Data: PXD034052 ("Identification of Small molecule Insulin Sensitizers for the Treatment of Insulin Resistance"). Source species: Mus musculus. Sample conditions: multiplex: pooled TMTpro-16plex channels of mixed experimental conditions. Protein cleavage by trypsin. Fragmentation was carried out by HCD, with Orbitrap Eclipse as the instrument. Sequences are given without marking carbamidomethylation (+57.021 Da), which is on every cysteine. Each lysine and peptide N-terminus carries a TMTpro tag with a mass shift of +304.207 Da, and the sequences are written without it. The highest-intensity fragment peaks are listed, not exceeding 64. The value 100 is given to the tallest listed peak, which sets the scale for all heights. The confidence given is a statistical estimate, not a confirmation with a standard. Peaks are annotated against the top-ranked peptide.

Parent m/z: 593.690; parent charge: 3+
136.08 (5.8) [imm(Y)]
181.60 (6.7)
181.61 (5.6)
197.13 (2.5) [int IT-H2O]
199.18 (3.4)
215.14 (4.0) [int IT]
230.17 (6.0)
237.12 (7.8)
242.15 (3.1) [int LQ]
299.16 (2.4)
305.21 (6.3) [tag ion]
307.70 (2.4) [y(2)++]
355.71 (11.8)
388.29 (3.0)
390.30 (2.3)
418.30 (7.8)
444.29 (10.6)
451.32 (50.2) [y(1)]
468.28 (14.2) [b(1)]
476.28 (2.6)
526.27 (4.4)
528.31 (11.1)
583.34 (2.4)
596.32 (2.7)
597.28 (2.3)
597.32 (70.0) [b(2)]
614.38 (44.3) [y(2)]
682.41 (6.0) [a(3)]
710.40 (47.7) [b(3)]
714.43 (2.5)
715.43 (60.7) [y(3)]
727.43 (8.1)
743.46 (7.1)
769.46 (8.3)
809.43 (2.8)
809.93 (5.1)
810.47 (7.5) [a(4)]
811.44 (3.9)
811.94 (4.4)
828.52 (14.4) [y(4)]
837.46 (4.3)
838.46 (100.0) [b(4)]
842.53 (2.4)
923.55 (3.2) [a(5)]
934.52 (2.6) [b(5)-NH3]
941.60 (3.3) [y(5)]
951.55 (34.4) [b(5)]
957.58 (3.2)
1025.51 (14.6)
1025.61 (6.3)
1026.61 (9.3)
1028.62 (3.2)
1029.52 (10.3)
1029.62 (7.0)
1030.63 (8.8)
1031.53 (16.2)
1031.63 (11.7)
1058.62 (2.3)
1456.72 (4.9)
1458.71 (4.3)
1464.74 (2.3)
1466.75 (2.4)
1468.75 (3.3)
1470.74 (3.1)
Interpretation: YELQLITYK (99%)
Elemental formula: C72[13C]14H137N13[15N]4O22; Protein match: Plectin (Plec, Q9QXS1); Organism: Mus musculus; Neutral mass: 1778.048 Da; Peptide ends: one end was not made by the enzyme